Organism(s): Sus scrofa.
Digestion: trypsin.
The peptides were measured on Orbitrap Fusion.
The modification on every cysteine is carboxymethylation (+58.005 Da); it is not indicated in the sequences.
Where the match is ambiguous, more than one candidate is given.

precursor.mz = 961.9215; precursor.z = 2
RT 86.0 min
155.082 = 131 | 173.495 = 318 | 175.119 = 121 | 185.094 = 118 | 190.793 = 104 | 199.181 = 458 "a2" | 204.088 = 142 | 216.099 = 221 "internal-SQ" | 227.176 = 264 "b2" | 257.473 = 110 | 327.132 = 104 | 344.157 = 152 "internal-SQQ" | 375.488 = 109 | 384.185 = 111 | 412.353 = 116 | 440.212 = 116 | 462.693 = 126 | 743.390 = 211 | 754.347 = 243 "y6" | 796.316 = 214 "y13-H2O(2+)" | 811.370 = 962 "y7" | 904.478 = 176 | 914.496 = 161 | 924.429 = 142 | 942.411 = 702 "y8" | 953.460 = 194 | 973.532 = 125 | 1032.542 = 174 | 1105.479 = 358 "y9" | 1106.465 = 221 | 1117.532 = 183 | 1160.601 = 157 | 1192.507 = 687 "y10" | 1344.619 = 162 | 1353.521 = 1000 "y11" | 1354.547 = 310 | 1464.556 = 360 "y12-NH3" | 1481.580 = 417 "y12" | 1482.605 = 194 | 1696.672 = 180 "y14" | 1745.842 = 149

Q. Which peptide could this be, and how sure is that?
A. LLSQQCSYMGGCFLEK
ID confidence: near certain

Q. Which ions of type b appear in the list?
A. b2.

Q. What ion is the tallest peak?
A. That's y11 at m/z 1353.521, in other words the last 11 residues (CSYMGGCFLEK), charge 1+.

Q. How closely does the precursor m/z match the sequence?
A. The m/z should be 961.9203 in theory, so the error is +1.3 ppm.

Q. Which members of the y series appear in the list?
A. y6, y7, y8, y9, y10, y11, y12 and y14.